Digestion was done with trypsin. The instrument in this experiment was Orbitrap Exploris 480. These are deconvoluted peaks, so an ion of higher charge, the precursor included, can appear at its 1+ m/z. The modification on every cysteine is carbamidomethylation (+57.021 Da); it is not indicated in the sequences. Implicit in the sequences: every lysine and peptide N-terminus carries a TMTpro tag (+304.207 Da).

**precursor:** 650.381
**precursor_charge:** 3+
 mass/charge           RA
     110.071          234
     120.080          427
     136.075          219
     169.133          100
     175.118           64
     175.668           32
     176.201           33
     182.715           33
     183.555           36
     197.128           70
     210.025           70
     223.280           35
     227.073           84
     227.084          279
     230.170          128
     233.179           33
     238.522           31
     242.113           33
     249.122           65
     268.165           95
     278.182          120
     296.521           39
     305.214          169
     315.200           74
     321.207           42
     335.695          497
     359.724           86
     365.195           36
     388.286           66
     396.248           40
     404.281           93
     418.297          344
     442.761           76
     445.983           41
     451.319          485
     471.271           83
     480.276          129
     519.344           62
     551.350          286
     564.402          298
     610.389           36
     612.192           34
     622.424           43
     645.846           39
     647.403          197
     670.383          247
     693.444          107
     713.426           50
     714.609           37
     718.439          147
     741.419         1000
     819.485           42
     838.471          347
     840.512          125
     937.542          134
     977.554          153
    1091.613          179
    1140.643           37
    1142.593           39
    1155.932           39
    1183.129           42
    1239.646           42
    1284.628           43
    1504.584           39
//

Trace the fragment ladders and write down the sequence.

Converting the precursor at m/z 650.381 (3+) to neutral mass gives 1948.121 Da.

y ladder, read from the C-terminal end, beginning with water plus a proton (19.018):
y1 451.319: +432.301 = K(+304.21)
y2 564.402: +113.083 = L/I
y3 693.444: +129.042 = E
y4 840.512: +147.068 = F
Step from the last y ion to MH+: 1108.62 = unidentified residues

b series, read from the N-terminus, beginning at a proton (1.007):
b1 418.297: +417.290 = L/I with the terminal +304.21
b3 670.383: +252.086 = a gap consistent with D + H
b4 741.419: +71.036 = A
b5 838.471: +97.052 = P
b6 937.542: +99.071 = V

Between the cleavages of b 937.542 and y 840.512, by the precursor mass: 172.08 = a gap consistent with A + T

Together the steps give L<252.086>APV<172.08>FELK, with each open stretch written as its mass. Each L may be isoleucine.

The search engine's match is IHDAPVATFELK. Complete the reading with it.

- HD: calculated 252.086, observed 252.086
- AT: calculated 172.085, observed 172.08
The peptide's calculated mass is 1948.128 Da.

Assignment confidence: near certain
Peak identities: 741.419 -> b4; 335.695 -> b3^2+; 451.319 -> y1; 120.080 -> immonium F; 838.471 -> b5; 418.297 -> b1; 564.402 -> y2; 670.383 -> b3; 110.071 -> immonium H; 1091.613 -> b8-H2O; 305.214 -> intact tag; 937.542 -> b6; 840.512 -> y4; 278.182 -> b2^2+; 693.444 -> y3; 169.133 -> int. PV-CO; 268.165 -> int. APV; 197.128 -> int. PV; 249.122 -> int. TF; 713.426 -> a4